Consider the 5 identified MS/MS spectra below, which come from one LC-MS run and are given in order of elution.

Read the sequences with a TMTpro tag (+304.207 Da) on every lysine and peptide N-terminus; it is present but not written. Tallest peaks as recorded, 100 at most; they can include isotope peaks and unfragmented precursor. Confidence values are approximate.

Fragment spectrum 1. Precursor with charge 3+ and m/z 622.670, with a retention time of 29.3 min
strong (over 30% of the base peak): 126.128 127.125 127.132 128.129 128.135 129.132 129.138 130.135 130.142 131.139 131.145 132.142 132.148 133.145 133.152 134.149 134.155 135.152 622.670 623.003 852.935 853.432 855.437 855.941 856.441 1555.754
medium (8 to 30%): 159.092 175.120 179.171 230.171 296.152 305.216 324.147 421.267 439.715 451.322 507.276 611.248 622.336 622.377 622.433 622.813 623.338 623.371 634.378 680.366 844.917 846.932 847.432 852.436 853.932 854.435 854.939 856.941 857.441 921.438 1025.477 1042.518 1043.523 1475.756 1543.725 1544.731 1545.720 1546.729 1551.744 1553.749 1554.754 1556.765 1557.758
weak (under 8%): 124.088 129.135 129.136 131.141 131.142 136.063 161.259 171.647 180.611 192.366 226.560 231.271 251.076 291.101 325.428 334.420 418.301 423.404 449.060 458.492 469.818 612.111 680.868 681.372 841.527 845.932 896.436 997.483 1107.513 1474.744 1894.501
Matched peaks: y_1 175.120 | y_4 841.527 | y_4 2+ 421.267 | y_10 2+ 680.366 | y_11 1474.744 | b_2 507.276 | b_7 896.436 | b_8 1025.477 | a_8 997.483 | prec 3+ 622.670 | cleaved tag 305.216 | tag reporter 126.128 | tag reporter 127.125 | tag reporter 127.132 | tag reporter 128.129 | tag reporter 128.135 | tag reporter 129.132 | tag reporter 129.135 | tag reporter 129.136 | tag reporter 129.138 | tag reporter 130.135 | tag reporter 130.142 | tag reporter 131.139 | tag reporter 131.141 | tag reporter 131.142 | tag reporter 131.145 | tag reporter 132.142 | tag reporter 132.148 | tag reporter 133.145 | tag reporter 133.152 | tag reporter 134.149 | tag reporter 134.155 | tag reporter 135.152 | prec 3+ 13C 623.003 | prec 3+ 13C2 623.338 | y_10 2+ 13C 680.868 | y_10 2+ 13C2 681.372 | y_11 13C 1475.756
Plausible peptides:
1. SDTGSSGEAYKR - fairly high, 90%
PTMs: only the fixed ones
Monoisotopic mass: 1864.9776 Da
Organism: Mus musculus

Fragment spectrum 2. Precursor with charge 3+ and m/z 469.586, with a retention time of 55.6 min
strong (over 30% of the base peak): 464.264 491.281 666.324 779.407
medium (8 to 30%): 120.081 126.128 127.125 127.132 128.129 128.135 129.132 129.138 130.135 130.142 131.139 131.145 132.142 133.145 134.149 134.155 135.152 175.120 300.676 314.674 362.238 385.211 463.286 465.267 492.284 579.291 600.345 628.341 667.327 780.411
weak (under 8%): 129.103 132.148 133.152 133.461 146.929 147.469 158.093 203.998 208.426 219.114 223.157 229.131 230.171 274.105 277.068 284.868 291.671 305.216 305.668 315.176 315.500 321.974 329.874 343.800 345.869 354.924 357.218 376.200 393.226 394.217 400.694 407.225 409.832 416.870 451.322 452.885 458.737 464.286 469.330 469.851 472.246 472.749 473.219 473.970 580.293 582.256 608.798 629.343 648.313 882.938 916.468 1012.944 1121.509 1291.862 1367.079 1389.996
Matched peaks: y_1 175.120 | y_3 393.226 | y_4 464.264 | y_5 579.291 | y_6 666.324 | y_7 779.407 | y_8 916.468 | y_8 2+ 458.737 | b_1 362.238 | b_2 491.281 | b_3 628.341 | b_3 2+ 314.674 | b_6 2+ 472.246 | y_1-NH3 158.093 | y_2-NH3 229.131 | y_3-NH3 376.200 | y_6-H2O 648.313 | b_3-H2O 2+ 305.668 | a_2 463.286 | a_3 600.345 | AF internal 219.114 | SDA internal 274.105 | F immonium 120.081 | cleaved tag 305.216 | tag reporter 126.128 | tag reporter 127.125 | tag reporter 127.132 | tag reporter 128.129 | tag reporter 128.135 | tag reporter 129.132 | tag reporter 129.138 | tag reporter 130.135 | tag reporter 130.142 | tag reporter 131.139 | tag reporter 131.145 | tag reporter 132.142 | tag reporter 132.148 | tag reporter 133.145 | tag reporter 133.152 | tag reporter 134.149 | tag reporter 134.155 | tag reporter 135.152 | b_3 2+ 13C 315.176 | a_2 13C 464.286 | y_4 13C 465.267 | b_6 2+ 13C 472.749 | b_2 13C 492.284 | y_5 13C 580.293 | b_3 13C 629.343 | y_6 13C 667.327 | y_7 13C 780.411
Plausible peptides:
1. GEHLSDAFAR - high, 99%
PTMs: only the fixed ones
Monoisotopic mass: 1405.7275 Da
Organism: Mus musculus

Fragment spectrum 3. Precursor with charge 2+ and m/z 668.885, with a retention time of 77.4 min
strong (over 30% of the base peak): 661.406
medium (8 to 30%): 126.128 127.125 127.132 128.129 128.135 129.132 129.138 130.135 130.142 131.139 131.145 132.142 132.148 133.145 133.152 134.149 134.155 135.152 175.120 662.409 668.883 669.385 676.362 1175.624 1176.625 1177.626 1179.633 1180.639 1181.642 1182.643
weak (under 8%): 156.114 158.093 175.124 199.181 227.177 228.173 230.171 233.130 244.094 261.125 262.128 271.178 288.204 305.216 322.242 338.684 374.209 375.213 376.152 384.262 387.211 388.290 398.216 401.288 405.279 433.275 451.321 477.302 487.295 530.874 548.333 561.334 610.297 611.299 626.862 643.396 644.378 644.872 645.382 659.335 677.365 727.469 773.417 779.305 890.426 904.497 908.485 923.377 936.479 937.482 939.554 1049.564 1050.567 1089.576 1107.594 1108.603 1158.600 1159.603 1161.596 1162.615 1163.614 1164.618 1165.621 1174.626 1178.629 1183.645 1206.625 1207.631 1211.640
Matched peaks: y_1 175.120 | y_2 288.204 | y_3 401.288 | y_5 661.406 | y_7 904.497 | b_1 433.275 | b_2 561.334 | b_3 676.362 | b_4 773.417 | b_5 936.479 | b_6 1049.564 | y_1-NH3 158.093 | y_2-NH3 271.178 | y_3-NH3 384.262 | y_5-NH3 644.378 | b_3-NH3 659.335 | a_1 405.279 | a_5 908.485 | prec 2+ 668.883 | LL-CO internal 199.181 | LL internal 227.177 | PY-CO internal 233.130 | QD internal 244.094 | PY internal 261.125 | PYL internal 374.209 | DPY internal 376.152 | PYLL internal 487.295 | cleaved tag 305.216 | tag reporter 126.128 | tag reporter 127.125 | tag reporter 127.132 | tag reporter 128.129 | tag reporter 128.135 | tag reporter 129.132 | tag reporter 129.138 | tag reporter 130.135 | tag reporter 130.142 | tag reporter 131.139 | tag reporter 131.145 | tag reporter 132.142 | tag reporter 132.148 | tag reporter 133.145 | tag reporter 133.152 | tag reporter 134.149 | tag reporter 134.155 | tag reporter 135.152 | PY internal 13C 262.128 | PYL internal 13C 375.213 | y_5-NH3 13C 645.382 | y_5 13C 662.409 | prec 2+ 13C 669.385 | b_3 13C 677.365 | b_5 13C 937.482
Plausible peptides:
1. QQDPYLLR - high, 99%
PTMs: only the fixed ones
Monoisotopic mass: 1335.7471 Da
Organism: Mus musculus

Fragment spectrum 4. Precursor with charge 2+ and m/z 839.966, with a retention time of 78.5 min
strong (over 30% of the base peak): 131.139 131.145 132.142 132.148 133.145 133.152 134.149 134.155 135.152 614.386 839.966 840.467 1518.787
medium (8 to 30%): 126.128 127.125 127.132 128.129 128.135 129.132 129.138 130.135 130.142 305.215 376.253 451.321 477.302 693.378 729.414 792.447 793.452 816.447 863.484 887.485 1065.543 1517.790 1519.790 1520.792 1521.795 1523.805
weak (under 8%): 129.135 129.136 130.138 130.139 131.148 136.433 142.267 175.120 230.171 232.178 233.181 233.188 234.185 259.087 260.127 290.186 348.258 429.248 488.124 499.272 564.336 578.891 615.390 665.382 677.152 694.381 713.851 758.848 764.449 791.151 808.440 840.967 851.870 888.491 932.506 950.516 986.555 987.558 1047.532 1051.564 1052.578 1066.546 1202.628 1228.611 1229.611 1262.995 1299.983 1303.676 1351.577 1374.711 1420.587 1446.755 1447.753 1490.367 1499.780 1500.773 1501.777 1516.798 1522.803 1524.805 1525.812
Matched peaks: y_1 451.321 | y_2 614.386 | y_3 729.414 | y_4 816.447 | y_5 887.485 | y_6 986.555 | y_8 1202.628 | y_9 1303.676 | b_1 376.253 | b_2 477.302 | b_3 564.336 | b_4 693.378 | b_5 792.447 | b_6 863.484 | b_7 950.516 | b_8 1065.543 | b_9 1228.611 | b_7-H2O 932.506 | b_8-H2O 1047.532 | a_1 348.258 | a_4 665.382 | a_5 764.449 | prec 2+ 839.966 | cleaved tag 305.215 | tag reporter 126.128 | tag reporter 127.125 | tag reporter 127.132 | tag reporter 128.129 | tag reporter 128.135 | tag reporter 129.132 | tag reporter 129.135 | tag reporter 129.136 | tag reporter 129.138 | tag reporter 130.135 | tag reporter 130.138 | tag reporter 130.139 | tag reporter 130.142 | tag reporter 131.139 | tag reporter 131.145 | tag reporter 131.148 | tag reporter 132.142 | tag reporter 132.148 | tag reporter 133.145 | tag reporter 133.152 | tag reporter 134.149 | tag reporter 134.155 | tag reporter 135.152 | y_2 13C 615.390 | b_4 13C 694.381 | b_5 13C 793.452 | prec 2+ 13C 840.467 | prec 2+ 13C2 840.967 | y_5 13C 888.491 | y_6 13C 987.558 | b_8 13C 1066.546 | b_9 13C 1229.611
Plausible peptides:
1. ATSEVASDYK - high, 99%
PTMs: only the fixed ones
Monoisotopic mass: 1677.9071 Da
Organism: Mus musculus

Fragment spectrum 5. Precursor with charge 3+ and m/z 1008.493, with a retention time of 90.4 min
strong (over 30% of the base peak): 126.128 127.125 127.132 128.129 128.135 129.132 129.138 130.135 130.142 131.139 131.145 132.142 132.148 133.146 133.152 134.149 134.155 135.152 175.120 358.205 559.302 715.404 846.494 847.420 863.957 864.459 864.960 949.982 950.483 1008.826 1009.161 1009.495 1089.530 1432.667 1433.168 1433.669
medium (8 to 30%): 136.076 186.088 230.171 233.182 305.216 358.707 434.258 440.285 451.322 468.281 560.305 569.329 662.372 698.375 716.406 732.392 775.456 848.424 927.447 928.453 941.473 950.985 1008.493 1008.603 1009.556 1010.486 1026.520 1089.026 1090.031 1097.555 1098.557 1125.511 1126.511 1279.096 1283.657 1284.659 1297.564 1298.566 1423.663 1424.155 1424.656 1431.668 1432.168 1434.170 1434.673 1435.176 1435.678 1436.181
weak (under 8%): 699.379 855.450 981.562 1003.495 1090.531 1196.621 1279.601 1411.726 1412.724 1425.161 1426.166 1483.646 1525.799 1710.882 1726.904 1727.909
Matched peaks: y_1 175.120 | y_4 559.302 | y_5 715.404 | y_5 2+ 358.205 | y_15 1726.904 | y_15 2+ 863.957 | y_17 2+ 949.982 | y_19 2+ 1089.026 | b_1 468.281 | b_2 569.329 | b_3 732.392 | b_4 847.420 | b_5 1010.486 | b_6 1125.511 | b_8 1297.564 | y_5-NH3 698.375 | y_7-NH3 927.447 | y_8-NH3 1026.520 | y_9-NH3 1097.555 | y_10-NH3 1196.621 | y_11-NH3 1283.657 | y_12-NH3 1411.726 | y_15-NH3 2+ 855.450 | y_17-NH3 2+ 941.473 | a_1 440.285 | prec 3+ 1008.493 | GQ internal 186.088 | Y immonium 136.076 | cleaved tag 305.216 | tag reporter 126.128 | tag reporter 127.125 | tag reporter 127.132 | tag reporter 128.129 | tag reporter 128.135 | tag reporter 129.132 | tag reporter 129.138 | tag reporter 130.135 | tag reporter 130.142 | tag reporter 131.139 | tag reporter 131.145 | tag reporter 132.142 | tag reporter 132.148 | tag reporter 133.146 | tag reporter 133.152 | tag reporter 134.149 | tag reporter 134.155 | tag reporter 135.152 | y_5 2+ 13C 358.707 | y_4 13C 560.305 | y_5-NH3 13C 699.379 | y_5 13C 716.406 | b_4 13C 848.424 | y_15 2+ 13C 864.459 | y_15 2+ 13C2 864.960 | y_7-NH3 13C 928.453 | y_17 2+ 13C 950.483 | y_17 2+ 13C2 950.985 | y_19 2+ 13C 1089.530 | y_19 2+ 13C2 1090.031 | y_19 2+ 13C3 1090.531 | y_9-NH3 13C 1098.557 | b_6 13C 1126.511 | y_11-NH3 13C 1284.659 | b_8 13C 1298.566 | y_12-NH3 13C 1412.724 | y_15 13C 1727.909
Plausible peptides:
1. YTYDYDGDGQLQSVAVNDRPTWR - high, 99%
PTMs: only the fixed ones
Monoisotopic mass: 3022.4382 Da
Organism: Mus musculus

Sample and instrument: Sample organism: Mus musculus. The study examines how protein solubility changes in the mouse hippocampus during aging, profiling soluble and insoluble protein fractions. Samples from different ages and fractions were labelled with 18-plex TMT, pooled, and fractionated by basic pH reverse phase chromatography, so each run holds all conditions. Protein digestion was performed with trypsin. Acquisition: HCD on Orbitrap Exploris 480.